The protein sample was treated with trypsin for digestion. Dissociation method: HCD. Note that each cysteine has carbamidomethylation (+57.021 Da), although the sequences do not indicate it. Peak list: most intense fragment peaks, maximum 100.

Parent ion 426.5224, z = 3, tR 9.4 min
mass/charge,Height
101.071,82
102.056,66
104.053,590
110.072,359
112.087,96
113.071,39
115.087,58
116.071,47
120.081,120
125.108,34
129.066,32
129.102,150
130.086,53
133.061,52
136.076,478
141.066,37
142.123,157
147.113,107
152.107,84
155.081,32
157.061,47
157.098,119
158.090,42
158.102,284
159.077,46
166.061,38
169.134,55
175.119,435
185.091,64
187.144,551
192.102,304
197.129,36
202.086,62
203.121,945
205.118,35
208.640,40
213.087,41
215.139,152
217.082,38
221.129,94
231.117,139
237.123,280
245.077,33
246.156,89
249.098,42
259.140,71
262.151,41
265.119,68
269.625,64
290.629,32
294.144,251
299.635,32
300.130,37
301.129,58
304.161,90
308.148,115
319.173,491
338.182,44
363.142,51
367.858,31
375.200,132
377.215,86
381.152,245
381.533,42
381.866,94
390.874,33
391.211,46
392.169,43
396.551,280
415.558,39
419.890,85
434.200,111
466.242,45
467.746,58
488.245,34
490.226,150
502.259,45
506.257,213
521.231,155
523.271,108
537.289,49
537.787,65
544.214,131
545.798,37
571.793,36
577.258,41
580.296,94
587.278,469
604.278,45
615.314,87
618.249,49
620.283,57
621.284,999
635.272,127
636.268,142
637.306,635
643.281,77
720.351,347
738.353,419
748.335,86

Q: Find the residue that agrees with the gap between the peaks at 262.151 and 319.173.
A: gap=57.022; residue=glycine (G); residue mass=57.021

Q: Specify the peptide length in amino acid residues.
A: The peptide is 11 residues long.

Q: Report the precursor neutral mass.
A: 1276.545 Da. Working: subtract the proton mass 1.00728 from the m/z, then multiply by 3.

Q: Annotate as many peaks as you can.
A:
175.119 → y1
262.151 → y2
319.173 → y3
434.200 → y4
521.231 → y5
635.272 → y6
381.152 → b3
544.214 → b4
643.281 → b5
158.090 → y1-NH3
618.249 → y6-NH3
363.142 → b3-H2O
101.071 → Imm-Q
110.072 → Imm-H
112.087 → Imm-R-NH3
136.076 → Imm-Y

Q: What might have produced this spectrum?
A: DQHYVNSDGSR [0.99]